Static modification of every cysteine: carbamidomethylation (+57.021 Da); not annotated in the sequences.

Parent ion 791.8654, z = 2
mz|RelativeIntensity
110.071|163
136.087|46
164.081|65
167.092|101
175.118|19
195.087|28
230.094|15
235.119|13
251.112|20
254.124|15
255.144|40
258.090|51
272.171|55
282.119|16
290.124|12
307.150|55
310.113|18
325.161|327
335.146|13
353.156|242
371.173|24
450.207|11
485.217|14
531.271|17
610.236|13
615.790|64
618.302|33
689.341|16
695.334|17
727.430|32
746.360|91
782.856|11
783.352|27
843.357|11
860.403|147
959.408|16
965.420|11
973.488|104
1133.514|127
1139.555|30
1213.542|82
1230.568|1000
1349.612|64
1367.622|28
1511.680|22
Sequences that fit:
1. ASGHPCLNGASCVPR (confidence 99%)
Modifications: only the fixed ones
Precursor mass error: +1.4 ppm
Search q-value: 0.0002
Neutral mass: 1581.716 Da
Order not fixed by the main ion series: S2-G3, C12-V13
Fragment annotation: 110.071: imm(H) | 167.092: int(GH-CO) | 175.118: y_1+ | 195.087: int(GH) | 230.094: int(PC-CO) | 235.119: int(HP) | 255.144: y_2-NH3+ | 258.090: int(PC) | 272.171: y_2+ | 282.119: int(SGH) | 325.161: a_4+ | 335.146: b_4-H2O+ | 353.156: b_4+ | 371.173: int(PCL) | 450.207: b_5+ | 485.217: int(PCLN) | 531.271: y_4+ | 610.236: b_6+ | 615.790: y_11++ | 618.302: y_5+ | 689.341: y_6+ | 746.360: y_7+ | 782.856: p-H2O++ | 783.352: p-NH3++ | 860.403: y_8+ | 965.420: b_10+ | 973.488: y_9+ | 1133.514: y_10+ | 1213.542: y_11-NH3+ | 1230.568: y_11+ | 1349.612: y_12-H2O+ | 1367.622: y_12+ | 1511.680: y_14+

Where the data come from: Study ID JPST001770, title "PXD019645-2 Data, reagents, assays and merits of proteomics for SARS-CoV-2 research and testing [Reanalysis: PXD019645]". Protease used: trypsin. Measured on Orbitrap Fusion Lumos.